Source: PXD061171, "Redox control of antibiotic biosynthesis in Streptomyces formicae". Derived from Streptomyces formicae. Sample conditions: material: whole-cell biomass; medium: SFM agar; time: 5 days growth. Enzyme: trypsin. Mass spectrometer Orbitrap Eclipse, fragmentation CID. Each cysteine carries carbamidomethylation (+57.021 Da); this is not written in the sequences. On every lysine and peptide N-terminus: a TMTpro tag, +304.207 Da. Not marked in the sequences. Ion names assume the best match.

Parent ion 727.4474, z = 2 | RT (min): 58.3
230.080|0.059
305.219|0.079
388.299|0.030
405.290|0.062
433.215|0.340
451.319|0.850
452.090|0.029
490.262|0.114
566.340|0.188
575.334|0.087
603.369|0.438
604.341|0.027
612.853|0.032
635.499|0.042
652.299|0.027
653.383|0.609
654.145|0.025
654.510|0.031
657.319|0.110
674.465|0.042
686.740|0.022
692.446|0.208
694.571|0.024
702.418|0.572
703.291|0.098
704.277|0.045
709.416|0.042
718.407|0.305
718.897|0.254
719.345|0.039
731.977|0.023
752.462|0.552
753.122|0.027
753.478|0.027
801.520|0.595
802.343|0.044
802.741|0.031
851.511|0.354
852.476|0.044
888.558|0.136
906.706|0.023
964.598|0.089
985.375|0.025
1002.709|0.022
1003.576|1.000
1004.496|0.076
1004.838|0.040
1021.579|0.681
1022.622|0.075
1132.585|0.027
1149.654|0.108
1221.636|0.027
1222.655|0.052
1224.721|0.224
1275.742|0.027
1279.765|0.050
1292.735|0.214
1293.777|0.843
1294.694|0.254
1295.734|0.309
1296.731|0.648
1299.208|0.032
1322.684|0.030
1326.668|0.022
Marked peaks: 305.219 is tag ion, 405.290 is a1, 451.319 is y1, 566.340 is y2, 603.369 is b3, 653.383 is y3, 752.462 is y4, 753.478 is y4 M+1, 801.520 is b5, 851.511 is y5, 888.558 is b6, 964.598 is y6, 1003.576 is b7
Best candidate: QGLVVSDK
Chance of being right: 99%
Lower-ranked matches: none close
Formula: C52[13C]14H114N12[15N]4O19
Calculated mass: 1452.8797 Da
Backbone bonds with an ion: 6 of 7
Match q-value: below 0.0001
Protein: Small ribosomal subunit protein uS17 (rpsQ, A0A291QDX8)
Protein positions: 20-27
Taxon: Streptomyces formicae